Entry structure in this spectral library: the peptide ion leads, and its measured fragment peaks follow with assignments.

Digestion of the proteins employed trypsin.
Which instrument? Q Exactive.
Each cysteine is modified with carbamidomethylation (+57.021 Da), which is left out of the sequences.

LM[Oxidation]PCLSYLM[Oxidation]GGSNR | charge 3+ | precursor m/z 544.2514
136.076	7 immonium Y
180.102	16
230.096	3 internal-PC-CO
250.119	8
258.090	12 internal-PC
261.126	5 b2
278.113	3
280.165	2
287.141	5 y6-CH4SO^2+
319.139	2 y6^2+
331.197	13
335.135	2
350.660	3
371.175	13 internal-PCL
376.192	2 y3
399.165	2
433.215	9 y4
440.197	16
458.207	11 internal-PCLS
465.234	4
473.214	4 y5-NH3
490.237	100 y5
494.262	6
500.225	5
511.225	2 internal-SYLM[Oxidation]
516.289	6
518.210	9 b4
536.259	3
546.245	7
556.253	4
573.273	70 y6-CH4SO
573.806	3
593.274	3
603.260	6
621.268	7 internal-PCLSY
630.347	8
631.297	5 b5
637.272	74 y6
641.332	11
653.817	4
654.320	14
665.866	13
686.358	35 y7-CH4SO
700.316	19 b6-H2O
716.344	2
718.327	16 b6
722.408	5
734.358	6 internal-PCLSYL
750.359	22 y7
754.415	2
768.301	3
811.434	47
817.396	15 b7-CH4SO
849.426	23 y8-CH4SO
863.382	9 b7-H2O
881.391	40 b7
913.425	15 y8
930.482	3 b8-CH4SO
936.453	46 y9-CH4SO
984.485	16
1000.454	27 y9
1049.535	46 y10-CH4SO
1113.537	19 y10
1209.579	11
ID confidence: 99%